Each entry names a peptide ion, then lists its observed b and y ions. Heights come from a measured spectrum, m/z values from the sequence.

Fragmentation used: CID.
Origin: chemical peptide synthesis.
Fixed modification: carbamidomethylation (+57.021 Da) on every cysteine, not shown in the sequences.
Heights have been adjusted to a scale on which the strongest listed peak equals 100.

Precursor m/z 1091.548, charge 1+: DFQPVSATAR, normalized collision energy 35
> (488.214,1) = b4
> (701.394,3) = y7
> (745.352,2) = b7
> (829.453,2) = y8
> (976.521,100) = y9

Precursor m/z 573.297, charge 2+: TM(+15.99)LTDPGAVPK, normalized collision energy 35
> (244.166,33) = y2
> (249.090,34) = b2
> (343.234,11) = y3
> (362.174,23) = b3
> (463.222,10) = b4
> (522.773,3) = y10^2
> (568.345,37) = y6
> (578.249,5) = b5
> (683.372,19) = y7
> (784.420,49) = y8
> (803.360,12) = b8
> (897.504,100) = y9
> (902.429,59) = b9
> (999.482,2) = b10

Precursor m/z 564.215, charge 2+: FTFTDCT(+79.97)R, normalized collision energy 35
> (175.119,22) = y1
> (249.123,63) = b2
> (356.133,2) = y2
> (366.623,2) = y5^2
> (396.192,4) = b3
> (440.157,46) = y6^2
> (490.681,10) = y7^2
> (497.239,16) = b4
> (516.164,61) = y3
> (612.266,13) = b5
> (631.191,35) = y4
> (732.238,57) = y5
> (772.297,3) = b6
> (879.307,100) = y6
> (980.354,5) = y7

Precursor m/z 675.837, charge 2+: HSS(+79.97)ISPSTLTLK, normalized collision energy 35
> (225.098,35) = b2
> (260.197,13) = y2
> (331.708,2) = y6^2
> (345.136,1) = b6^2
> (361.245,15) = y3
> (380.234,5) = y7^2
> (388.652,7) = b7^2
> (392.097,5) = b3
> (423.750,4) = y8^2
> (439.176,3) = b8^2
> (474.329,16) = y4
> (480.292,1) = y9^2
> (495.718,6) = b9^2
> (505.181,9) = b4
> (546.242,8) = b10^2
> (563.791,12) = y10^2
> (575.376,15) = y5
> (592.213,11) = b5
> (602.784,20) = b11^2
> (607.307,14) = y11^2
> (662.408,13) = y6
> (689.265,2) = b6
> (759.461,72) = y7
> (776.297,5) = b7
> (846.493,100) = y8
> (877.345,3) = b8
> (959.577,45) = y9
> (990.429,6) = b9
> (1091.477,7) = b10
> (1126.576,32) = y10
> (1204.561,7) = b11
> (1213.608,9) = y11

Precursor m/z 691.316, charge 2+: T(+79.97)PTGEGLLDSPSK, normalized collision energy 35
> (234.145,3) = y2
> (279.074,22) = b2
> (331.198,17) = y3
> (380.122,9) = b3
> (418.230,100) = y4
> (437.143,2) = b4
> (473.248,2) = y9^2
> (533.257,32) = y5
> (552.283,73) = y11^2
> (566.186,15) = b5
> (600.809,15) = y12^2
> (623.207,3) = b6
> (646.341,50) = y6
> (736.291,5) = b7
> (759.425,8) = y7
> (816.446,56) = y8
> (849.375,5) = b8
> (945.489,20) = y9
> (964.402,38) = b9
> (1002.510,36) = y10
> (1051.434,6) = b10
> (1103.558,23) = y11

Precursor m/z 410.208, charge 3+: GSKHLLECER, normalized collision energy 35
> (145.061,2) = b2
> (175.119,7) = y1
> (205.611,1) = b4^2
> (232.600,3) = y3^2
> (262.153,8) = b5^2
> (273.156,2) = b3
> (297.121,2) = y4^2
> (304.162,6) = y2
> (318.695,43) = b6^2
> (353.663,15) = y5^2
> (383.216,12) = b7^2
> (463.232,3) = b8^2
> (464.192,41) = y3
> (478.735,12) = y7^2
> (523.299,28) = b5
> (527.753,5) = b9^2
> (542.782,27) = y8^2
> (586.298,3) = y9^2
> (593.235,100) = y4
> (636.383,4) = b6
> (706.319,19) = y5
> (819.403,2) = y6